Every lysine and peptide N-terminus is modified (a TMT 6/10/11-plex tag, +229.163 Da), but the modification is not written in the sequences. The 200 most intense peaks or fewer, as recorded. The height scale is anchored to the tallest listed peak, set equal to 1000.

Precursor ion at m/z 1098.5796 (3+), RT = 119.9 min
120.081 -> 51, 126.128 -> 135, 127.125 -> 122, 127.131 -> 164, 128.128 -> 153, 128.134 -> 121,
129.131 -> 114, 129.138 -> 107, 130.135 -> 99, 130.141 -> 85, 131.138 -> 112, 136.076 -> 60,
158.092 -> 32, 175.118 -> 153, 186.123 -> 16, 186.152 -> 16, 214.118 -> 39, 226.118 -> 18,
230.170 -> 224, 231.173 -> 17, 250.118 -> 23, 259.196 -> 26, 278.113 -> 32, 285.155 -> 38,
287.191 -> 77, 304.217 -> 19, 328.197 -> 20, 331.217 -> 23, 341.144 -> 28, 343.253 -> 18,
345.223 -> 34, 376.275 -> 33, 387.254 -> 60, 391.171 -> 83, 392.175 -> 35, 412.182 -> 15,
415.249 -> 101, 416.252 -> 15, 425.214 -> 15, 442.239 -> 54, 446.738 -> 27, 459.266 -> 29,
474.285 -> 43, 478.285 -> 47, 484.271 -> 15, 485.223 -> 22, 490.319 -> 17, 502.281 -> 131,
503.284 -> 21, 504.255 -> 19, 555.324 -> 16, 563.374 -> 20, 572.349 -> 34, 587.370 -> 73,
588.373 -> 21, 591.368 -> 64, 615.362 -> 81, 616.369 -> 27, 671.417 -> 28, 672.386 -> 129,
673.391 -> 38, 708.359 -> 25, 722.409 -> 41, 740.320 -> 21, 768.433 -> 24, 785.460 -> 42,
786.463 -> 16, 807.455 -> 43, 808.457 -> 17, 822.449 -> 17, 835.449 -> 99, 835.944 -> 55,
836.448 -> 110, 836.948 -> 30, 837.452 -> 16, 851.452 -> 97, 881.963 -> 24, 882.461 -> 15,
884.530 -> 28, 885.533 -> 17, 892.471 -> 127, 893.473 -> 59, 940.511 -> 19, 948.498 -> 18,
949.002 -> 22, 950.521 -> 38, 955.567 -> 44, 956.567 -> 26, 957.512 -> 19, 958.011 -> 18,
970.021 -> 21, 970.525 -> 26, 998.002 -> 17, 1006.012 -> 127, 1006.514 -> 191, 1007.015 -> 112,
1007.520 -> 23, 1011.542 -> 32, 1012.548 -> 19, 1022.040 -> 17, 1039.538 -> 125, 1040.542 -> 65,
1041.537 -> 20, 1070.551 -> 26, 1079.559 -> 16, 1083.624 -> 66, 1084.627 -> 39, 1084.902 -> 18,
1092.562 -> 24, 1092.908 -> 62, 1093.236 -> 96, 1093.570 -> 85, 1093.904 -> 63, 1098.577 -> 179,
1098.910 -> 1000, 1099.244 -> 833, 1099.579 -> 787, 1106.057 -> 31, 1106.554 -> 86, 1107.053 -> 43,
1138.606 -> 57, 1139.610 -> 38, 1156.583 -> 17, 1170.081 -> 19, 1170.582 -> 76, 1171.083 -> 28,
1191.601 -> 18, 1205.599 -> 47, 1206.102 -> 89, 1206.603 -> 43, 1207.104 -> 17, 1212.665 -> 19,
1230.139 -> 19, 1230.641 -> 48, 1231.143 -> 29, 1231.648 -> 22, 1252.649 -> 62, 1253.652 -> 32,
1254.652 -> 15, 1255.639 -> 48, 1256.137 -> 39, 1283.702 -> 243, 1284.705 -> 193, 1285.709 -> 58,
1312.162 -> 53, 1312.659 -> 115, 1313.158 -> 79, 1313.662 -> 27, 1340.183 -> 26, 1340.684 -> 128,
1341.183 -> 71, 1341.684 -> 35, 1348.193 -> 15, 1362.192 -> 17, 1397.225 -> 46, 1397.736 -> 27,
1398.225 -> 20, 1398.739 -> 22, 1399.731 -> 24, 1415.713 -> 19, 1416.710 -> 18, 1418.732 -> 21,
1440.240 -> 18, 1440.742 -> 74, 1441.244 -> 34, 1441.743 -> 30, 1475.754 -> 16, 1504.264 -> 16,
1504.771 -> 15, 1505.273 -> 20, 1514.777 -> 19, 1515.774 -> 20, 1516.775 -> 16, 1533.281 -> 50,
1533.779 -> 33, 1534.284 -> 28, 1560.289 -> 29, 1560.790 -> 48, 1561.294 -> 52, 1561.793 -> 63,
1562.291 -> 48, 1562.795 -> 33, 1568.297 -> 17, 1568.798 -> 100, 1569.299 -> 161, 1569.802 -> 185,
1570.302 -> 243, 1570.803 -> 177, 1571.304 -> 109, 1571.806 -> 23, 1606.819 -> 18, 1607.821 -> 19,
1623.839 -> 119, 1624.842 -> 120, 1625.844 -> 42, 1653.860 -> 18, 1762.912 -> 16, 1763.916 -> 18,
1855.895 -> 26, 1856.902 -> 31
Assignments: y1 175.118; y3 345.223; y4 459.266; y5 572.349; y6 671.417; y7 785.460; y8 884.530; y9 955.567; y9²⁺ 478.285; y10 1083.624; y11 1212.665; y12 1283.702; y15 1623.839; y22²⁺ 1230.139; y24²⁺ 1340.183; y26²⁺ 1440.240; y27²⁺ 1504.264; b1 287.191; b2 415.249; b3 502.281; b4 615.362; b5 672.386; b6 835.449; b7 892.471; b8 1039.538; b9 1138.606; b10 1252.649; b11 1415.713; b12 1514.777; b15²⁺ 948.498; b16²⁺ 1006.012; b18²⁺ 1106.057; b19²⁺ 1170.081; b20²⁺ 1205.599; b22²⁺ 1312.162; y1-NH3 158.092; y3-NH3 328.197; y4-NH3 442.239; y5-NH3 555.324; y7-NH3 768.433; y15-NH3 1606.819; y16-NH3 1762.912; y16-NH3²⁺ 881.963; b3-H2O 484.271; b13-NH3 1653.860; a1 259.196; a2 387.254; a3 474.285; a4 587.370; a6 807.455; a8 1011.542; precursor-NH3³⁺ 1092.908; precursor³⁺ 1098.577; internal VN-CO 186.123; internal VN 214.118; internal PQ 226.118; internal NY-CO 250.118; internal NY 278.113; internal AVN 285.155; internal PQD 341.144; internal PQDA 412.182; Imm-F 120.081; Imm-Y 136.076; tag ion 230.170; reporter 126.128; reporter 127.125; reporter 127.131; reporter 128.128; reporter 128.134; reporter 129.131; reporter 129.138; reporter 130.135; reporter 130.141; reporter 131.138; tag ion isotope 231.173; b2 isotope 416.252; b3 isotope 503.284; a4 isotope 588.373; b4 isotope 616.369; b5 isotope 673.391; y7 isotope 786.463; a6 isotope 808.457; y16-NH3²⁺ isotope 882.461; y8 isotope 885.533; b7 isotope 893.473; b15²⁺ isotope 949.002; y9 isotope 956.567; b16²⁺ isotope 1006.514; b16²⁺ 2nd isotope 1007.015; b16²⁺ 3rd isotope 1007.520; a8 isotope 1012.548; b8 isotope 1040.542; b8 2nd isotope 1041.537; y10 isotope 1084.627; precursor-NH3³⁺ isotope 1093.236; precursor-NH3³⁺ 2nd isotope 1093.570; precursor-NH3³⁺ 3rd isotope 1093.904; b9 isotope 1139.610; b20²⁺ isotope 1206.102; b20²⁺ 2nd isotope 1206.603; b20²⁺ 3rd isotope 1207.104; y22²⁺ isotope 1230.641; y22²⁺ 2nd isotope 1231.143; y22²⁺ 3rd isotope 1231.648; b10 isotope 1253.652; b10 2nd isotope 1254.652; y12 isotope 1284.705; y12 2nd isotope 1285.709; b22²⁺ isotope 1312.659; b22²⁺ 2nd isotope 1313.158; b22²⁺ 3rd isotope 1313.662; b11 isotope 1416.710; y27²⁺ isotope 1504.771; y27²⁺ 2nd isotope 1505.273; b12 isotope 1515.774; b12 2nd isotope 1516.775; y15-NH3 isotope 1607.821; y15 isotope 1624.842; y15 2nd isotope 1625.844; y16-NH3 isotope 1763.916
Assignment: GQSLGYGFVNYVRPQDAEQAVNVLNGLR, probability 99%
Modifications: only the fixed ones; Formula: C143[13C]4H230N41[15N]O44; Monoisotopic mass: 3292.7156 Da; Precursor mass error: +0.4 ppm; Organism: Drosophila melanogaster; Precursor neutral mass: 3292.717 Da; Residues the ladder does not order: P14-Q15, G26-L27

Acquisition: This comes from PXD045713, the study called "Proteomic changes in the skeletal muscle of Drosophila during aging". The sample derives from Drosophila melanogaster. The digestion used trypsin. Fragmentation was carried out by HCD, with Orbitrap Fusion as the instrument.